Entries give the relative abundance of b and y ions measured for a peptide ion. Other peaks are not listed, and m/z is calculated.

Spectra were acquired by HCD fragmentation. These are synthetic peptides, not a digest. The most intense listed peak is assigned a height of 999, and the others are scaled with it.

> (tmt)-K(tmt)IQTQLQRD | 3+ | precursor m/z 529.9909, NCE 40
-----
> 134.045; 50 y1
> 290.146; 90 y2
> 294.218; 320 b1(2+)
> 350.760; 220 b2(2+)
> 414.789; 410 b3(2+)
> 418.204; 110 y3
> 465.313; 360 b4(2+)
> 529.342; 999 b5(2+)
> 531.289; 120 y4
> 585.884; 310 b6(2+)
> 587.428; 90 b1
> 649.913; 280 b7(2+)
> 760.395; 220 y6
> 888.453; 170 y7
> 1001.537; 180 y8
-----

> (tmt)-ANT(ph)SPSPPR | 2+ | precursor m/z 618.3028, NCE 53
-----
> 175.119; 999 y1
> 272.172; 250 y2
> 301.207; 899 b1
> 369.224; 669 y3
> 411.181; 30 y7(2+)
> 415.250; 849 b2
> 456.257; 110 y4
> 553.309; 310 y5
> 640.341; 200 y6
-----

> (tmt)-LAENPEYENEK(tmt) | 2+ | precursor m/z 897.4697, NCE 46
-----
> 343.254; 999 b1
> 376.276; 290 y1
> 414.291; 629 b2
> 505.318; 130 y2
> 543.334; 519 b3
> 619.361; 130 y3
> 657.377; 390 b4
> 748.404; 60 y4
> 754.430; 50 b5
> 883.472; 90 b6
> 911.467; 60 y5
> 1137.562; 30 y7
-----

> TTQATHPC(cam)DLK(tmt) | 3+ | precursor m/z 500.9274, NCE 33
-----
> 203.103; 329 b2
> 376.276; 480 y1
> 382.712; 51 y4(2+)
> 402.198; 51 b4
> 431.239; 822 y5(2+)
> 489.360; 266 y2
> 499.768; 240 y6(2+)
> 550.292; 190 y7(2+)
> 585.811; 822 y8(2+)
> 604.387; 228 y3
> 649.840; 645 y9(2+)
> 700.364; 177 y10(2+)
> 764.417; 152 y4
> 861.470; 999 y5
> 998.529; 38 y6
-----

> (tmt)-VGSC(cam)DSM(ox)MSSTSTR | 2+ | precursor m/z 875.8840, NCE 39
-----
> 175.119; 679 y1
> 276.167; 150 y2
> 329.239; 829 b1
> 363.199; 200 y3
> 386.260; 300 b2
> 464.246; 140 y4
> 473.292; 250 b3
> 551.278; 200 y5
> 633.323; 130 b4
> 638.310; 180 y6
> 748.350; 999 b5
> 769.351; 220 y7
> 835.382; 669 b6
> 982.417; 120 b7
> 1003.418; 50 y9
-----

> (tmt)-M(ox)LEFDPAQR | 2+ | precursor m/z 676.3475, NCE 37
-----
> 175.119; 140 y1
> 303.178; 10 y2
> 377.206; 30 b1
> 471.267; 999 y4
> 619.332; 20 b3
> 733.363; 10 y6
> 862.405; 10 y7
> 881.428; 60 b5
> 975.489; 30 y8
-----

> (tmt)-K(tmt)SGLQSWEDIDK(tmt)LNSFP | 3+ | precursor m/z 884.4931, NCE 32
-----
> 116.071; 301 y1
> 263.139; 174 y2
> 337.734; 63 b2(2+)
> 422.786; 127 b4(2+)
> 486.816; 492 b5(2+)
> 530.332; 524 b6(2+)
> 587.428; 95 b1
> 623.371; 333 b7(2+)
> 687.893; 555 b8(2+)
> 745.406; 999 b9(2+)
> 801.948; 349 b10(2+)
> 859.462; 571 b11(2+)
> 934.556; 286 y6
> 1038.091; 190 b12(2+)
> 1094.633; 174 b13(2+)
> 1151.654; 222 b14(2+)
> 1162.667; 190 y8
> 1195.170; 238 b15(2+)
> 1277.694; 143 y9
-----

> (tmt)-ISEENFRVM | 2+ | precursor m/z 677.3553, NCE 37
-----
> 150.058; 110 y1
> 249.127; 110 y2
> 343.254; 450 b1
> 405.228; 80 y3
> 430.286; 220 b2
> 552.296; 120 y4
> 553.296; 999 b7(2+)
> 559.329; 509 b3
> 602.830; 150 b8(2+)
> 666.339; 380 y5
> 688.371; 669 b4
> 795.382; 320 y6
> 802.414; 959 b5
> 924.424; 120 y7
> 949.483; 310 b6
> 1011.456; 889 y8
-----

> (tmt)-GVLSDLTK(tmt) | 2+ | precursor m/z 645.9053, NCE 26
-----
> 376.276; 222 y1
> 386.260; 333 b2
> 477.323; 111 y2
> 499.344; 222 b3
> 590.407; 999 y3
> 701.403; 999 b5
> 792.466; 333 y5
> 814.487; 111 b6
> 905.551; 333 y6
> 915.535; 111 b7
-----

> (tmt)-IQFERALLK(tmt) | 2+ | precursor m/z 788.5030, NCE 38
-----
> 343.254; 679 b1
> 376.276; 999 y1
> 415.295; 320 y5(2+)
> 452.266; 90 b5(2+)
> 471.313; 470 b2
> 479.816; 30 y6(2+)
> 489.360; 360 y2
> 544.327; 100 b7(2+)
> 553.350; 110 y7(2+)
> 600.869; 140 b8(2+)
> 602.444; 250 y3
> 617.379; 140 y8(2+)
> 618.381; 200 b3
> 673.481; 390 y4
> 747.424; 340 b4
> 829.582; 240 y5
> 903.525; 220 b5
> 974.562; 70 b6
> 1087.646; 110 b7
> 1105.693; 150 y7
> 1200.730; 250 b8
> 1233.752; 280 y8
-----

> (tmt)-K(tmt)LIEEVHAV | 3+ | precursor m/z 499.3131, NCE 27
-----
> 118.086; 28 y1
> 189.123; 127 y2
> 294.218; 14 b1(2+)
> 326.182; 99 y3
> 350.760; 14 b2(2+)
> 407.302; 28 b3(2+)
> 425.251; 56 y4
> 471.823; 56 b4(2+)
> 536.344; 535 b5(2+)
> 585.879; 999 b6(2+)
> 654.408; 141 b7(2+)
-----

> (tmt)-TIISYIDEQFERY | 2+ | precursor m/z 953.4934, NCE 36
-----
> 331.218; 929 b1
> 338.182; 300 y2
> 444.302; 819 b2
> 467.225; 50 y3
> 557.386; 579 b3
> 614.293; 50 y4
> 644.418; 390 b4
> 742.352; 300 y5
> 807.481; 330 b5
> 862.956; 160 b12(2+)
> 871.394; 999 y6
> 920.565; 230 b6
> 986.421; 160 y7
> 1035.592; 609 b7
> 1099.505; 120 y8
> 1164.635; 220 b8
> 1262.569; 160 y9
> 1292.694; 140 b9
> 1349.601; 400 y10
> 1462.685; 270 y11
> 1568.805; 50 b11
> 1575.769; 140 y12
-----

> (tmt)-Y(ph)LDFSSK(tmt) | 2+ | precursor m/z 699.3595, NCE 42
-----
> 376.276; 440 y1
> 463.308; 370 y2
> 473.200; 829 b1
> 550.340; 370 y3
> 586.284; 170 b2
> 697.408; 539 y4
> 701.311; 999 b3
> 812.435; 160 y5
> 848.379; 140 b4
> 925.519; 130 y6
> 935.411; 40 b5
> 1022.443; 30 b6
-----